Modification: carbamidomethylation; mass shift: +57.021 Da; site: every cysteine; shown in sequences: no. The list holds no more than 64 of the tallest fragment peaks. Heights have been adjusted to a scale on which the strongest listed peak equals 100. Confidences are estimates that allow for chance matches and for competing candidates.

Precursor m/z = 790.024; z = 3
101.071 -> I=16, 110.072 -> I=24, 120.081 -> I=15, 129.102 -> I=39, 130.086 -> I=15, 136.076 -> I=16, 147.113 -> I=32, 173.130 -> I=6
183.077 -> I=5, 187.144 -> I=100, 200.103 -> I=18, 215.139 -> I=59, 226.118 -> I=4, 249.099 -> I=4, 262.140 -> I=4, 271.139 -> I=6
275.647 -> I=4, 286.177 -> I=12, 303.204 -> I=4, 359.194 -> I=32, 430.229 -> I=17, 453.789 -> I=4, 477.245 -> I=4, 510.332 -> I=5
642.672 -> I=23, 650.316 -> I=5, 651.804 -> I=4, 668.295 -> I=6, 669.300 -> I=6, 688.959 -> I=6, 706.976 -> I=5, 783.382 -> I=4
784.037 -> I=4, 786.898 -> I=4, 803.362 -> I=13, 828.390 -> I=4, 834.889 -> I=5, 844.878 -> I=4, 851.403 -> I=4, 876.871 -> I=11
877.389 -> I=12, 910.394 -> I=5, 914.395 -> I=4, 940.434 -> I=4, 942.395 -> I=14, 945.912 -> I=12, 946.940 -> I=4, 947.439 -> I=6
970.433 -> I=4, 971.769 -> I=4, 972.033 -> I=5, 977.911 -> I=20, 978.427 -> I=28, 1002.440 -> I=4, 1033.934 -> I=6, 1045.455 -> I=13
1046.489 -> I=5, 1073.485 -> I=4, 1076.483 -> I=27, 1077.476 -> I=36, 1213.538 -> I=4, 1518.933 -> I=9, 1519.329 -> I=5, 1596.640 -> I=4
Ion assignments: y1 147.113 | y2 262.140 | y3 359.194 | y4 430.229 | y9 1076.483 | y10 1213.538 | y13^2 803.362 | y14^2 876.871 | y15^2 942.395 | y16^2 977.911 | y18^2 1077.476 | b2 215.139 | b3 286.177 | y1-18 129.102 | y1-17 130.086 | y5-18^2 271.139 | y14-64^2 844.878 | y15-64^2 910.394 | b18-17^2 1045.455 | a2 187.144 | AQ internal 200.103 | Q immonium 101.071 | H immonium 110.072 | Y immonium 136.076
Candidate: TLAQAMM(ox)YTQHPEQYEAPDK
Certainty: 85%
Next best: TLAQAM(ox)MYTQHPEQYEAPDK, 10%
Elemental formula: C102H154N26O35S2
Cleavages seen: 12 of 19
Protein's organism: Homo sapiens

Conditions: Species: Homo sapiens. The sample: method: Q Exactive, LC-MS/MS. Proteolysis: trypsin. MS/MS fragmentation: HCD.